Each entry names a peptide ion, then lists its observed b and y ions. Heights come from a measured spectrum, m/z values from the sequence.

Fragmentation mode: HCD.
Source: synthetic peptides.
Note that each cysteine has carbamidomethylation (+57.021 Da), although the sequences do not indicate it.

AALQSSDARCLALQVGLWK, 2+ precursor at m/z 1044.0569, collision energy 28
147.113 14 y1
333.192 100 y2
446.276 18 y3
503.298 86 y4
602.366 45 y5
622.806 32 b12++
673.315 23 b7
679.348 23 b13++
707.903 27 y12++
730.425 23 y6
743.378 32 b14++
792.912 32 b15++
821.422 82 b16++
852.448 9 y15++
877.965 32 b17++
900.453 9 b9
971.004 36 b18++
973.020 9 y17++
1173.568 18 b11
1244.605 36 b12
1357.689 41 b13
1414.799 18 y12
1485.748 27 b14
1584.816 36 b15
1641.838 9 b16
1754.922 27 b17

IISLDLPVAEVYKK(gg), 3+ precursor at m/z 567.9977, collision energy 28
227.175 53 b2
261.156 14 y1
314.207 10 b3
326.195 2 y4++
389.251 19 y2
390.716 1 y5++
426.235 4 y6++
427.292 1 b4
524.295 75 y8++
542.318 24 b5
552.314 53 y3
580.837 15 y9++
638.351 6 y10++
651.382 38 y4
655.403 32 b6
694.893 4 y11++
738.409 31 y12++
752.455 7 b7
780.425 40 y5
794.951 8 y13++
851.462 63 y6
922.561 3 b9
950.531 14 y7
1047.583 100 y8
1051.603 4 b10
1160.667 5 y9
1275.694 6 y10

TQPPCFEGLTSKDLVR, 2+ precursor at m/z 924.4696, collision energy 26
230.114 5 b2
761.390 2 y13++
809.917 100 y14++
988.579 2 y9
1521.773 2 y13
1618.826 3 y14

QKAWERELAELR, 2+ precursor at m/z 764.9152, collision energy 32
175.119 42 y1
257.161 4 b2
288.203 100 y2
328.198 7 b3
443.759 5 y7++
488.283 5 y4
601.367 9 y5
636.838 5 y10++
700.886 7 y11++
730.409 8 y6
1112.585 7 b9
1241.627 46 b10
1354.711 15 b11